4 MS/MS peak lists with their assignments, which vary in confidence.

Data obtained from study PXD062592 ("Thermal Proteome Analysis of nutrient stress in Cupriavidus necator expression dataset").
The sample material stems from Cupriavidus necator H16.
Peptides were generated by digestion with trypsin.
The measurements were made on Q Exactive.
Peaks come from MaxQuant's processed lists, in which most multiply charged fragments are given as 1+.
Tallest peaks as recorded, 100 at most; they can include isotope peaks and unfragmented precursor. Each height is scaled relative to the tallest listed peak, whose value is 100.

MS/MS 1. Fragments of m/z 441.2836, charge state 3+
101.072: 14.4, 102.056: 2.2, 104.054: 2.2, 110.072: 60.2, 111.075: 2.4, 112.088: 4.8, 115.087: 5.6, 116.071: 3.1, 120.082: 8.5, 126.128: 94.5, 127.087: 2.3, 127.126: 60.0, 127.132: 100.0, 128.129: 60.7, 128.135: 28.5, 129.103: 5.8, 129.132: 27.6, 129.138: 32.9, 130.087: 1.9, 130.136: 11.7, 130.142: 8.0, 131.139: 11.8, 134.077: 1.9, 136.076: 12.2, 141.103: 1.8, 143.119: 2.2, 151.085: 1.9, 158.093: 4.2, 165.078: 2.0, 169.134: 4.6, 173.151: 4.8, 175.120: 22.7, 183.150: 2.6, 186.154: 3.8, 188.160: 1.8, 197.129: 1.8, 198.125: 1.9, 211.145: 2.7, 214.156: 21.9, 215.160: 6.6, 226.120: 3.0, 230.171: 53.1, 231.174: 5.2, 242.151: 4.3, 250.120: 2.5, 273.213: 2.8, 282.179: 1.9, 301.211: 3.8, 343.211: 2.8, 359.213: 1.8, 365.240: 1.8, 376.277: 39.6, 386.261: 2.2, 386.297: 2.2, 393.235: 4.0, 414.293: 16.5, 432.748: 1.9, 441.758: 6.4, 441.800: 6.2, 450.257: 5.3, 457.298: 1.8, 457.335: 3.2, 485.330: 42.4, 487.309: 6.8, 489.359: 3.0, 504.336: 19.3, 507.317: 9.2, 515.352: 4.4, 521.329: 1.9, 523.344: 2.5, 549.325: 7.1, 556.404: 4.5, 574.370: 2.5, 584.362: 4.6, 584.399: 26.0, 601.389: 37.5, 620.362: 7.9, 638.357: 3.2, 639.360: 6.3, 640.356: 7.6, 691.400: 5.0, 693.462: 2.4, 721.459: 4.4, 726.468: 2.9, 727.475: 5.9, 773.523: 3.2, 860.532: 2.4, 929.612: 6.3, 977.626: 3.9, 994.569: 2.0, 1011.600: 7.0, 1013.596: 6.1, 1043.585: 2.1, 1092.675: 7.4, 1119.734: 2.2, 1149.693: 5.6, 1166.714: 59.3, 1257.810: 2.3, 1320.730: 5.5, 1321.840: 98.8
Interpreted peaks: 376.277 = y1 +K(tmt) | 504.336 = y2 +Q | 601.389 = y3 +P | 301.211 = b1 +(tmt)-A | 414.293 = b2 +L | 485.330 = b3 +A | 584.399 = b4 +V | 721.459 = b5 +H | 487.309 = y2-NH3 | 584.362 = y3-NH3 | 273.213 = a1 | 386.297 = a2 | 457.335 = a3 | 556.404 = a4 | 693.462 = a5 | 1321.840 = precursor | 101.072 = Q immonium | 110.072 = H immonium | 230.171 = cleaved tag | 126.128 = tag reporter | 127.126 = tag reporter | 127.132 = tag reporter | 128.129 = tag reporter | 128.135 = tag reporter | 129.132 = tag reporter | 129.138 = tag reporter | 130.136 = tag reporter | 130.142 = tag reporter | 131.139 = tag reporter | 111.075 = H immonium M+1 | 231.174 = cleaved tag M+1
ID: (tmt)-ALAVHPQK(tmt) (80%)

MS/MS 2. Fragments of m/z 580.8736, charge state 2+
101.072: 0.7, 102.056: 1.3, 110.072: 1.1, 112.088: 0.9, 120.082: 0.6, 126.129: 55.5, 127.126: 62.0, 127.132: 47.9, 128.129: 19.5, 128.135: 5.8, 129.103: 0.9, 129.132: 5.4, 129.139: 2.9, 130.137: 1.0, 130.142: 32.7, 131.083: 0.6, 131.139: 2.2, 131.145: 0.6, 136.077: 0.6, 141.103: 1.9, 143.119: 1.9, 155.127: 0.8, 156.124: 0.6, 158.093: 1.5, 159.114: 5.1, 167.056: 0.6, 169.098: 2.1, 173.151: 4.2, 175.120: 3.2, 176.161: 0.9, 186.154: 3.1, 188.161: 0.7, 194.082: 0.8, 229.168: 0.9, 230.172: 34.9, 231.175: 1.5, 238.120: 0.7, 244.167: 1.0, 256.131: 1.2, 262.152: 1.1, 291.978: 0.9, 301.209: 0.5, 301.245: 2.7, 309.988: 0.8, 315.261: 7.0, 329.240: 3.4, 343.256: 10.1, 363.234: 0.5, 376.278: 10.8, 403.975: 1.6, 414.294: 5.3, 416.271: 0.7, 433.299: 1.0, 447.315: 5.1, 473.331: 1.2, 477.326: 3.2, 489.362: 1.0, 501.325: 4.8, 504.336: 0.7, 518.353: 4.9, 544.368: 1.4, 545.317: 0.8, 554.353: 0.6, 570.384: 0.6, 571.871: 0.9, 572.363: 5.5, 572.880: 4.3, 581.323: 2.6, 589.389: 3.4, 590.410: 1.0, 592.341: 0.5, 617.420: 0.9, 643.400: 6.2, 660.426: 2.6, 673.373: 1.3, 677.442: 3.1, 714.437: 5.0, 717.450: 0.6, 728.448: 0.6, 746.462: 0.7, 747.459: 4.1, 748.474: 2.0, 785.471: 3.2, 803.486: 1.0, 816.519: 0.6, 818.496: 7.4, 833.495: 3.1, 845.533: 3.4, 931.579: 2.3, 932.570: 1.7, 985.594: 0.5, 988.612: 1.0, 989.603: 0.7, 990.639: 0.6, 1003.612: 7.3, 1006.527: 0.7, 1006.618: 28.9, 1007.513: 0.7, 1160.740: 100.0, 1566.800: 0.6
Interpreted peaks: 376.278 = y1 +K(tmt) | 447.315 = y2 +A | 518.353 = y3 +A | 589.389 = y4 +A | 660.426 = y5 +A | 747.459 = y6 +S | 818.496 = y7 +A | 343.256 = b1 +(tmt)-L | 414.294 = b2 +A | 501.325 = b3 +S | 572.363 = b4 +A | 643.400 = b5 +A | 714.437 = b6 +A | 785.471 = b7 +A | 554.353 = b4-H2O | 315.261 = a1 | 473.331 = a3 | 544.368 = a4 | 571.871 = precursor-H2O^2+ | 1160.740 = precursor | 230.172 = cleaved tag | 126.129 = tag reporter | 127.126 = tag reporter | 127.132 = tag reporter | 128.129 = tag reporter | 128.135 = tag reporter | 129.132 = tag reporter | 129.139 = tag reporter | 130.137 = tag reporter | 130.142 = tag reporter | 131.139 = tag reporter | 131.145 = tag reporter | 231.175 = cleaved tag M+1
ID: (tmt)-LASAAAAK(tmt) (98%)

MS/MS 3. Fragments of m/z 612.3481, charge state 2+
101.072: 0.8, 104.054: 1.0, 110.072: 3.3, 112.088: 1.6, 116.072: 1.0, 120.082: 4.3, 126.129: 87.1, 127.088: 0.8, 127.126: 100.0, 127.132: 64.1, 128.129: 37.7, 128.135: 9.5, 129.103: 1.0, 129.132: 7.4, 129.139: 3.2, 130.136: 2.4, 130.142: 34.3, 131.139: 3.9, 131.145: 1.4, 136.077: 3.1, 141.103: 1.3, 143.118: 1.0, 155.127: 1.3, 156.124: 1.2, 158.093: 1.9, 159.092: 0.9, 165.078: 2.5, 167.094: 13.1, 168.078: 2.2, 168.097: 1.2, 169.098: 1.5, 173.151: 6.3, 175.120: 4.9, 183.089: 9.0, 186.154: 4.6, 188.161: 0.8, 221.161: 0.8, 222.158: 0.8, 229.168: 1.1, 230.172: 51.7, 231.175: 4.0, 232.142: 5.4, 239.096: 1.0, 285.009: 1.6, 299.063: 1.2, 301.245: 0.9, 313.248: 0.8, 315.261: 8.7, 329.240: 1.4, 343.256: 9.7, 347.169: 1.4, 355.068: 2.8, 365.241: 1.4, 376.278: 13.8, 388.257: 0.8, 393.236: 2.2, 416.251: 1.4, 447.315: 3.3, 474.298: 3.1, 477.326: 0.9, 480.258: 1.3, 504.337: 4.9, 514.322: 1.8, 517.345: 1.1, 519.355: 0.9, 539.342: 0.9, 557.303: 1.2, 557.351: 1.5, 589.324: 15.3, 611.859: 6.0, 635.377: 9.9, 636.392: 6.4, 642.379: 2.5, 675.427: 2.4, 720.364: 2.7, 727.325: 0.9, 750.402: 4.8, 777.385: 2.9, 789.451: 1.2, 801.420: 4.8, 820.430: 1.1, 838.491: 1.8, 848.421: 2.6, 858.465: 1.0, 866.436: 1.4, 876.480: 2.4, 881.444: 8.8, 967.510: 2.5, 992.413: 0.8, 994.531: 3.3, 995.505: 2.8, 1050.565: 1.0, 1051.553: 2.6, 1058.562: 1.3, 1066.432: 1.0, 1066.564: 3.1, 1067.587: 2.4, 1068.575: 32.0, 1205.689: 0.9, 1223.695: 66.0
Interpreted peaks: 376.278 = y1 +K(tmt) | 447.315 = y2 +A | 504.337 = y3 +G | 635.377 = y4 +M | 750.402 = y5 +D | 881.444 = y6 +M | 343.256 = b1 +(tmt)-I | 474.298 = b2 +M | 589.324 = b3 +D | 720.364 = b4 +M | 777.385 = b5 +G | 848.421 = b6 +A | 315.261 = a1 | 820.430 = a6 | 1223.695 = precursor | 104.054 = M immonium | 230.172 = cleaved tag | 126.129 = tag reporter | 127.126 = tag reporter | 127.132 = tag reporter | 128.129 = tag reporter | 128.135 = tag reporter | 129.132 = tag reporter | 129.139 = tag reporter | 130.136 = tag reporter | 130.142 = tag reporter | 131.139 = tag reporter | 131.145 = tag reporter | 231.175 = cleaved tag M+1
ID: (tmt)-IMDMGAK(tmt) (90%)

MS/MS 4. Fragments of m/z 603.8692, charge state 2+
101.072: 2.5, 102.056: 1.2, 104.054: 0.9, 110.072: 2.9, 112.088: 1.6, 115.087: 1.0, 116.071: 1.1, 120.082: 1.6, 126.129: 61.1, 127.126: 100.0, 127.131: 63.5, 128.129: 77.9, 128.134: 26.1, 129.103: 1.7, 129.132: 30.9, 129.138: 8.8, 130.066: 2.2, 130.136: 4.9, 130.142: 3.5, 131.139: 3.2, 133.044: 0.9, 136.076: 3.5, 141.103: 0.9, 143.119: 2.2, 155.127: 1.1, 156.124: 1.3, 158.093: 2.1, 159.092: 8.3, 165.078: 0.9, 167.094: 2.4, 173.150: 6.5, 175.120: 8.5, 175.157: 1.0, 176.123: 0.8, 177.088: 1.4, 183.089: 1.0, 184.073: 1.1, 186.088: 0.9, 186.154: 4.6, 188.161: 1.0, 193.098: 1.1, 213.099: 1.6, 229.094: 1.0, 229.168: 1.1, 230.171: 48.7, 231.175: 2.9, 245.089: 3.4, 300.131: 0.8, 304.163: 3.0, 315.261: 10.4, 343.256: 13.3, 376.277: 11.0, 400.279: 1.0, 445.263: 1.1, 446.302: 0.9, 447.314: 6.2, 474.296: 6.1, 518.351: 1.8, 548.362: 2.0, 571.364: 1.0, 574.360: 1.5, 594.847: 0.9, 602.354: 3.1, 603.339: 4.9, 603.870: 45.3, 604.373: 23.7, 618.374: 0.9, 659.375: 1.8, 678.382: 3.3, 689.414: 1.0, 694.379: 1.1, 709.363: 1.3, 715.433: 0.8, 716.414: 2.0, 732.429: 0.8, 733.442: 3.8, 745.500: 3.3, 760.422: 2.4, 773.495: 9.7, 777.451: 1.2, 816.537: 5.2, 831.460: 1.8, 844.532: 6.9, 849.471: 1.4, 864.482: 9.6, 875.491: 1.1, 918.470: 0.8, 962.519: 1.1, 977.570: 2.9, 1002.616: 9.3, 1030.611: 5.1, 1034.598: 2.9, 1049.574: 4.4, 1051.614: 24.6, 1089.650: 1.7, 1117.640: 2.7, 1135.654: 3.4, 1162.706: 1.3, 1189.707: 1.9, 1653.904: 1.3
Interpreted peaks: 376.277 = y1 +K(tmt) | 447.314 = y2 +A | 548.362 = y3 +T | 733.442 = y5 +QG | 864.482 = y6 +M | 343.256 = b1 +(tmt)-I | 474.296 = b2 +M | 659.375 = b4 +QG | 760.422 = b5 +T | 831.460 = b6 +A | 715.433 = y5-H2O | 716.414 = y5-NH3 | 315.261 = a1 | 446.302 = a2 | 574.360 = a3 | 732.429 = a5 | 603.870 = precursor^2+ | 101.072 = Q immonium | 104.054 = M immonium | 230.171 = cleaved tag | 126.129 = tag reporter | 127.126 = tag reporter | 127.131 = tag reporter | 128.129 = tag reporter | 128.134 = tag reporter | 129.132 = tag reporter | 129.138 = tag reporter | 130.136 = tag reporter | 130.142 = tag reporter | 131.139 = tag reporter | 231.175 = cleaved tag M+1 | 604.373 = precursor^2+ M+1
ID: (tmt)-IMQGTAK(tmt) (65%)